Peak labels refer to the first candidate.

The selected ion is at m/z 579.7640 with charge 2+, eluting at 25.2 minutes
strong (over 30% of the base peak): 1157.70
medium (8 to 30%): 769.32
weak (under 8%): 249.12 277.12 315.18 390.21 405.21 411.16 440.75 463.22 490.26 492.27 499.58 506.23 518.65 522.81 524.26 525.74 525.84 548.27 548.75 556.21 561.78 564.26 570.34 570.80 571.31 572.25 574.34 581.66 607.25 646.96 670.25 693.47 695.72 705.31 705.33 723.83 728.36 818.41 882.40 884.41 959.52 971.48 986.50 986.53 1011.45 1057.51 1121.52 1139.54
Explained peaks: 556.21: y4 | 670.25: y5 +N | 769.32: y6 +V | 882.40: y7 +I | 1011.45: y8 +E | 506.23: y8²⁺ | 277.12: b2 +FE | 390.21: b3 +I | 818.41: y7-CH4SO | 249.12: a2
Matches:
  FEIVNM(+15.99)DM(+15.99)K: 99%
Formula: C49H79N11O17S2
Calculated mass: 1157.5097 Da
Precursor error: +3.2 ppm
Intensity explained: 22%
Bond coverage: 5 of 8
Protein: Galectin (LGALS2, A0A3Q1MK76)
Position in protein: 5-13
Measured neutral mass: 1157.513 Da
Residues the ladder does not order: M6-K9

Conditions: Sample species: Bos taurus. The proteins underwent trypsin digestion. Instrument = timsTOF Pro.